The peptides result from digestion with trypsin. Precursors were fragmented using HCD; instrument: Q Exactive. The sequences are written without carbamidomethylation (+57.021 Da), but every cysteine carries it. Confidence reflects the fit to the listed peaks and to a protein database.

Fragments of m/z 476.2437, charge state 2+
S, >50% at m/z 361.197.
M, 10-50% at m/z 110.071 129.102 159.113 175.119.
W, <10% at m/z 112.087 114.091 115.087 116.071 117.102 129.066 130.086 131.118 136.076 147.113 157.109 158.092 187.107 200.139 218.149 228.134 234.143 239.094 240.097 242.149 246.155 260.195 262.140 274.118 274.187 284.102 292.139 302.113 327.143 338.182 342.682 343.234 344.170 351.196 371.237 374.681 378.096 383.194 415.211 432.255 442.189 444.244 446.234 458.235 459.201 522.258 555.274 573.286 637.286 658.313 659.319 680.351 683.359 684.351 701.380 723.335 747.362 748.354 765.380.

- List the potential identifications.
  SVKDDM(ox)LK
ID confidence: 99%

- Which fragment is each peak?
  159.113 a2; 129.102 y1-H2O; 147.113 y1; 701.380 y6-CH4SO; 130.086 y1-NH3; 765.380 y6; 637.286 y5; 573.286 y5-CH4SO; 383.194 y6^2; 374.681 y6-NH3^2; 187.107 b2; 522.258 y4; 444.244 parent-CH4SO^2; 260.195 y2; 378.096 int(DDM(ox)); 351.196 y6-CH4SO^2; 343.234 y3-CH4SO; 747.362 y6-H2O; 748.354 y6-NH3

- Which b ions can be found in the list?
  b2.